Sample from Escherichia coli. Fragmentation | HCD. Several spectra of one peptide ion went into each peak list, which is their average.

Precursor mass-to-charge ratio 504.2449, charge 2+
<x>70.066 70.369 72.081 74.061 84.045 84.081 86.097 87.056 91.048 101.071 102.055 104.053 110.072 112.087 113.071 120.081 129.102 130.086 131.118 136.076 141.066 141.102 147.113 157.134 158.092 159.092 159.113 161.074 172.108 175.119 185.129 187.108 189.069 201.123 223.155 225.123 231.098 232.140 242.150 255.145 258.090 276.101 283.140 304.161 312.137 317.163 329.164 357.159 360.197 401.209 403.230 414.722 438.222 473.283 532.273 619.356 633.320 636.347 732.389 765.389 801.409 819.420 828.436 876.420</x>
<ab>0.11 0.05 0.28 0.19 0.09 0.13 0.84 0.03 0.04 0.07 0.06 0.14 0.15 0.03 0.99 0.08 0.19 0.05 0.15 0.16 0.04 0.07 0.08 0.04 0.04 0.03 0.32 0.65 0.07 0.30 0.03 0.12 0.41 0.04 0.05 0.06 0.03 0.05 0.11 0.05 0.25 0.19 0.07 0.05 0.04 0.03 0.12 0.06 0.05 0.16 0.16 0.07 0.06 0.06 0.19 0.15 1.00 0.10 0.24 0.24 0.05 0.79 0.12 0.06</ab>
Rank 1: GMSVTEVER, confident, 99%
PTMs: none; Monoisotopic mass: 1006.4753 Da; Intensity explained: 55%; Backbone bonds with an ion: 7 of 8; From protein: Methionine synthase (metH, P13009)
Annotated peaks:
72.081 imm. V
74.061 imm. T
84.045 imm. E-18
102.055 imm. E
104.053 imm. M
112.087 imm. R-17
158.092 y1-17
159.113 SV-28 internal
161.074 a2
175.119 y1
187.108 SV internal
189.069 b2
201.123 VT internal
231.098 TE internal
258.090 b3-18
276.101 b3
304.161 y2
317.163 y5^2+
357.159 b4-18
401.209 y7-18^2+
403.230 y3
532.273 y4
633.320 y5
732.389 y6
801.409 y7-18
819.420 y7